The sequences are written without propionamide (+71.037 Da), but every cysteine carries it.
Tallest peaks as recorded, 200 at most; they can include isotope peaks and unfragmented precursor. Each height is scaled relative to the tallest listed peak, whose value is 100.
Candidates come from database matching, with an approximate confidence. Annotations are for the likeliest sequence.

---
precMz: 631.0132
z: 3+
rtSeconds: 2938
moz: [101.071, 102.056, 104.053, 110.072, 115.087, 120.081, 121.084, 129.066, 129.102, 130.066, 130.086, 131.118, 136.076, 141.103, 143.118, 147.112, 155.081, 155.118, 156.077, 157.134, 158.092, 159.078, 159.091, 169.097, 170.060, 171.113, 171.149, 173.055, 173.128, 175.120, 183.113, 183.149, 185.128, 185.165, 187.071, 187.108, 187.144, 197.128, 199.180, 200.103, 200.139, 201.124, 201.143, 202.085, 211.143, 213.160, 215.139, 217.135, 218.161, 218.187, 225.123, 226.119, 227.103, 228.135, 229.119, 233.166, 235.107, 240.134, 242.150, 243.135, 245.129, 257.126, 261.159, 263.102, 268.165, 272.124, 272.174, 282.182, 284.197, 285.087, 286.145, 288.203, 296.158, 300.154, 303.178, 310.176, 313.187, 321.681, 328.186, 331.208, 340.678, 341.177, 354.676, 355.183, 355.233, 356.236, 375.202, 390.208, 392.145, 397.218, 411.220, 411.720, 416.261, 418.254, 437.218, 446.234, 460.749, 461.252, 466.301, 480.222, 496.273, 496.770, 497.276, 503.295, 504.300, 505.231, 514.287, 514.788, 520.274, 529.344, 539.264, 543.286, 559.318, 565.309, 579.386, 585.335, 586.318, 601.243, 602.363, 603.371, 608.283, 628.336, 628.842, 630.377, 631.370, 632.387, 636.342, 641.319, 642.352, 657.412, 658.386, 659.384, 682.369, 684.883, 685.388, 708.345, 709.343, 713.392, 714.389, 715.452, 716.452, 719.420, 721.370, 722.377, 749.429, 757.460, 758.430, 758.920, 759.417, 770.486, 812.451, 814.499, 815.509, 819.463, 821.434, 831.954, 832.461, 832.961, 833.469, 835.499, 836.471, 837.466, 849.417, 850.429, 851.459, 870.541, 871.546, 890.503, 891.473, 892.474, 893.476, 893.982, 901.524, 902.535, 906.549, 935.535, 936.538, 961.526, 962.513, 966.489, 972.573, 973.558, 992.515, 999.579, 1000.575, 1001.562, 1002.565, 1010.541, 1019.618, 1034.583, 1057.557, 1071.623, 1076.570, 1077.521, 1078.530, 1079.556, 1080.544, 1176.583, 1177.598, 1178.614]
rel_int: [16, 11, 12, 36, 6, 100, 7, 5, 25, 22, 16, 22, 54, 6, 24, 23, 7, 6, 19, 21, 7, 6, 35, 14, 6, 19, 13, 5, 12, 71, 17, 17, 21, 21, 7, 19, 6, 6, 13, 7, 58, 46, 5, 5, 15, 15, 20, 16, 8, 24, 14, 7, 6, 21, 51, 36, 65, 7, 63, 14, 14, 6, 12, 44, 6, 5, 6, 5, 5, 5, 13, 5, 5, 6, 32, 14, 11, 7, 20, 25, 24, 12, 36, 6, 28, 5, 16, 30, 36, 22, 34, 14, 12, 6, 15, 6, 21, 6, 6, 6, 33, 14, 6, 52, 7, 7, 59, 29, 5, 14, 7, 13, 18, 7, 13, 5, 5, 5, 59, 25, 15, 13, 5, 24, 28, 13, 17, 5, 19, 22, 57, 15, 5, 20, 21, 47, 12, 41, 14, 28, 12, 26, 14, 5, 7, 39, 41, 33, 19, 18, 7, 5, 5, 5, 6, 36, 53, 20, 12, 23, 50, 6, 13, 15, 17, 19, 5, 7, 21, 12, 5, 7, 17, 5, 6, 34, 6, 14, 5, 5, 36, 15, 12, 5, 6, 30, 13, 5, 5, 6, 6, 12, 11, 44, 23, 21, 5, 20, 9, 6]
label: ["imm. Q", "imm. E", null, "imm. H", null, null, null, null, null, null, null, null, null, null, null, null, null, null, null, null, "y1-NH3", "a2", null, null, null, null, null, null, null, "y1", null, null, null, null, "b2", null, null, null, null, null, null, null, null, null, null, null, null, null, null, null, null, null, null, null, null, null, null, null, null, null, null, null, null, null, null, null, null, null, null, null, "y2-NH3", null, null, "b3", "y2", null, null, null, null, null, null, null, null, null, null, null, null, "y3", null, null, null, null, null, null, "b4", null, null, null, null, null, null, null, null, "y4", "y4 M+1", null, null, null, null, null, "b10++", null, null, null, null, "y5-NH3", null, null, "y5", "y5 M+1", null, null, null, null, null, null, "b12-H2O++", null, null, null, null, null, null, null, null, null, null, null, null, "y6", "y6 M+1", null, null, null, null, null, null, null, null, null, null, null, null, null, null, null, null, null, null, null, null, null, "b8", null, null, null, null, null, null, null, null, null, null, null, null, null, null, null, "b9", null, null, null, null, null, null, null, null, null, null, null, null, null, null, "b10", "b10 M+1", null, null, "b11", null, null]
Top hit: GELHPLSDIDVLVLSQR
Est. probability: 99%
Calculated mass: 1890.0211 Da; Precursor error: -1.7 ppm; Bond coverage: 12 of 16

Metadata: Protease for the digest: trypsin. Acquisition was done on Q Exactive.